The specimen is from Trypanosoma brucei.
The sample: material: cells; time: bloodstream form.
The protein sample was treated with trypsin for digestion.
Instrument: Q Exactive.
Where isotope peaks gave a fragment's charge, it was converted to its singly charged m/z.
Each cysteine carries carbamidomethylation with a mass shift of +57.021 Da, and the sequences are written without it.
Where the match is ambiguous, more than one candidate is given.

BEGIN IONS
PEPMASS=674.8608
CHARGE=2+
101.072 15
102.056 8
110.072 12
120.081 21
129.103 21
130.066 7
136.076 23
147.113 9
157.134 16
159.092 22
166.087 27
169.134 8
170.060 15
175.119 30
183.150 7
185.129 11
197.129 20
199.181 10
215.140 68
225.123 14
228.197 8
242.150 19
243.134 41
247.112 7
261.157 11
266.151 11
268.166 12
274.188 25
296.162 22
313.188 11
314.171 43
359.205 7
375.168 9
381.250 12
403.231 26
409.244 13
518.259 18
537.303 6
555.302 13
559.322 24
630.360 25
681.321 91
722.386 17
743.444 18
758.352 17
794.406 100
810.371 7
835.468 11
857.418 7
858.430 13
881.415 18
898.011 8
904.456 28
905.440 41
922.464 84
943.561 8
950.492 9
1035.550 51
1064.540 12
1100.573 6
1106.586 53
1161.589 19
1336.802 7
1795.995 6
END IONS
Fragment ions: y1 +R = 175.12, y2 +V = 274.19, y3 +E = 403.23, y4 +D = 518.26, y5 +Y = 681.32, y6 +I = 794.41, y7 +Q = 922.46, y8 +L = 1035.55, y9 +A = 1106.59, b2 +EL = 243.13, b3 +A = 314.17, y7-18 = 904.46, y7-17 = 905.44, b2-18 = 225.12, b3-18 = 296.16, b4-18 = 409.24, b5-18 = 537.30, a1 = 102.06, a2 = 215.14, LA-28 internal = 157.13, LA internal = 185.13, LQ internal = 242.15, ALQ internal = 313.19, immonium Q = 101.07, immonium Y = 136.08
ID: ELALQIYDEVR
How sure: 99%
PTMs: none
Molecular formula: C60H97N15O20
Calculated mass: 1347.7034 Da
Matched intensity: 63%
Organism: Trypanosoma brucei
Order taken from the database: E1-L2